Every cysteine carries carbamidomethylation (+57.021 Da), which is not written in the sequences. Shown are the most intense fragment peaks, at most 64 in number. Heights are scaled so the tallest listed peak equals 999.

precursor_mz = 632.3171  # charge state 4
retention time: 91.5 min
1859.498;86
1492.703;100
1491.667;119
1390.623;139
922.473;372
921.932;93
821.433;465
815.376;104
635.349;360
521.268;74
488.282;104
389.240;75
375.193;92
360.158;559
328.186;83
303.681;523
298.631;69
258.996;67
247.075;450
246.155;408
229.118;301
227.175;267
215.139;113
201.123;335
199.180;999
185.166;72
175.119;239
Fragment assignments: {"y1 +R": 175.12, "y2 +A": 246.16, "y3 +E": 375.19, "y4 +I": 488.28, "y5 +F": 635.35, "y6 +W": 821.43, "y7 +T": 922.47, "y11": 1390.62, "y12 +T": 1491.67, "b2 +II": 227.18, "y8-H2O++": 521.27, "a2": 199.18, "DL-CO internal": 201.12, "DL internal": 229.12, "MD internal": 247.08, "DLV internal": 328.19, "IMD internal": 360.16}
Proposed peptides:
1) IIMDLVVNHTSDEHTWFIEAR | high
Modified residues: none
Elemental formula: C113H172N30O34S
Calculated mass: 2525.2373 Da
Explained intensity: 80%
Bond coverage: 10 of 20
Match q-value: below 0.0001
Protein: Glucan 1,6-alpha-glucosidase (IGS65_003720, A0AAX1K5A1)
Position in protein: 95-115
Taxon: Streptococcus mutans
Measured neutral mass: 2525.239 Da
Order taken from the database: M3-H9, S11-H14

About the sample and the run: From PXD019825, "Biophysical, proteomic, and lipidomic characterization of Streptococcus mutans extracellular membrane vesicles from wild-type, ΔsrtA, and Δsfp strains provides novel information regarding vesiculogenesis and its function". The analysed material came from Streptococcus mutans serotype C. Recorded for this sample: material: cytoplasmic membrane; medium: Terleckyj defined medium; genotype: wild type. Digestion protease: trypsin. Source instrument: Q Exactive HF.